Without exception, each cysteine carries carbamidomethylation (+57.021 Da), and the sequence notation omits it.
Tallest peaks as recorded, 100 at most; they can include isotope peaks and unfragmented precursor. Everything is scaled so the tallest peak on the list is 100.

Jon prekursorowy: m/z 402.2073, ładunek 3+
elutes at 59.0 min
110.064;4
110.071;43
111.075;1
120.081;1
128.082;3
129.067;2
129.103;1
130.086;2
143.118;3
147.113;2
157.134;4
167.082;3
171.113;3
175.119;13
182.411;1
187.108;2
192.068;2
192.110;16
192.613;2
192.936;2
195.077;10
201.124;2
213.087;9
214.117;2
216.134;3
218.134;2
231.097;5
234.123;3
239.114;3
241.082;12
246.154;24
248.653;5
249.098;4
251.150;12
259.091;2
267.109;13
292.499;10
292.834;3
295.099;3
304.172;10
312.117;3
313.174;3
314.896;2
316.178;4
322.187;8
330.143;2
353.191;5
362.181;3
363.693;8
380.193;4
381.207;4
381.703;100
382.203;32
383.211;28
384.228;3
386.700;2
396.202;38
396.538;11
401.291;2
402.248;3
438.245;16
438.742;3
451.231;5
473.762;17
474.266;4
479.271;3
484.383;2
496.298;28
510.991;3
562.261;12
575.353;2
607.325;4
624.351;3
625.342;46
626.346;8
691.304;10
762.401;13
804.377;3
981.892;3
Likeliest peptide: EEALHQ[Deamidated]LHAR (almost certain, 99%)
Formula: C51H81N17O17; Monoisotopic mass: 1203.5996 Da; Precursor mass error: +0.4 ppm; Cleavages seen: 8 of 9; Protein: 26S proteasome non-ATPase regulatory subunit 9 (PSMD9, O00233); Protein's organism: Homo sapiens; Precursor neutral mass: 1203.600 Da
Assigned peaks: 175.119 = y1 +R; 246.154 = y2 +A; 383.211 = y3 +H; 192.110 = y3^2; 496.298 = y4 +L; 248.653 = y4^2; 625.342 = y5 +Q[Deamidated]; 313.174 = y5^2; 762.401 = y6 +H; 381.703 = y6^2; 438.245 = y7^2 +L; 292.499 = y7^3; 473.762 = y8^2 +A; 316.178 = y8^3; 259.091 = b2 +EE; 479.271 = y4-NH3; 241.082 = b2-H2O; 312.117 = b3-H2O; 562.261 = b5-H2O; 691.304 = b6-H2O; 804.377 = b7-H2O; 231.097 = a2; 396.202 = parent-H2O^3; 239.114 = internal HQ[Deamidated]-CO; 251.150 = internal LH; 267.109 = internal HQ[Deamidated]; 322.187 = internal ALH; 380.193 = internal LHQ[Deamidated]; 451.231 = internal EALH; 110.071 = imm. H; 111.075 = imm. H isotope; 192.613 = y3^2 isotope; 292.834 = y7^3 isotope; 382.203 = y6^2 isotope; 396.538 = parent-H2O^3 isotope; 438.742 = y7^2 isotope; 474.266 = y8^2 isotope; 626.346 = y5 isotope

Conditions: The origin of the sample is Homo sapiens. Dissociation method: HCD.